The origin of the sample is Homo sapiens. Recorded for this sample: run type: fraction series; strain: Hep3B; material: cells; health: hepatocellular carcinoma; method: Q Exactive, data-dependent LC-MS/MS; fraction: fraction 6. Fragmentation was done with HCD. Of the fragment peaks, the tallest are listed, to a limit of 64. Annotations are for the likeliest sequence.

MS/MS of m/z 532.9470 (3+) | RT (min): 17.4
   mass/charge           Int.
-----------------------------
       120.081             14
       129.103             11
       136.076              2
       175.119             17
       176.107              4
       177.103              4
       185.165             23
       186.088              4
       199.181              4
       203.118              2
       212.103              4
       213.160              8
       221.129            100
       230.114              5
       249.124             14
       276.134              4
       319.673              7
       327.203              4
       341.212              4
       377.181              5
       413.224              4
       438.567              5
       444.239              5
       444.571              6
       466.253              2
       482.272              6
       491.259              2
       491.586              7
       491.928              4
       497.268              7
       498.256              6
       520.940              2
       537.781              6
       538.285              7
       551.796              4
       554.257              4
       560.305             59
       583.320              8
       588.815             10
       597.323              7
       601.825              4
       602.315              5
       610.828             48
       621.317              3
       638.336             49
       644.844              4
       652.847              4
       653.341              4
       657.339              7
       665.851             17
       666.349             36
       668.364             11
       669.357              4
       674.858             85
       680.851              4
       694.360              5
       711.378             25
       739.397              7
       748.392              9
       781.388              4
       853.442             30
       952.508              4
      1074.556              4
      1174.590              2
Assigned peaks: 120.081: imm(F) | 175.119: y1 | 212.103: QT-H2O internal | 221.129: a2 | 230.114: QT internal | 249.124: b2 | 276.134: FQ internal | 319.673: y5++ | 377.181: b3 | 413.224: y3 | 482.272: PLRD internal | 551.796: y9-NH3++ | 560.305: y9++ | 601.825: y10-H2O++ | 602.315: y10-NH3++ | 610.828: y10++ | 621.317: y5-NH3 | 638.336: y5 | 665.851: y11-H2O++ | 666.349: y11-NH3++ | 674.858: y11++ | 748.392: y12++
Likeliest peptide: TFQTPLRDPQTHR [confident, 99%]
Modified residues: none
Molecular formula: C69H109N23O21
Matched intensity: 65%
Bonds covered: 7 of 12
Species: Homo sapiens
Likely also present: LVNAAVTYSK/2 at m/z 533.30, with 213.160: b2 | 327.203: b3 | 498.256: y4 | 597.323: y5 | 668.364: y6 | 739.397: y7 | 853.442: y8 | 952.508: y9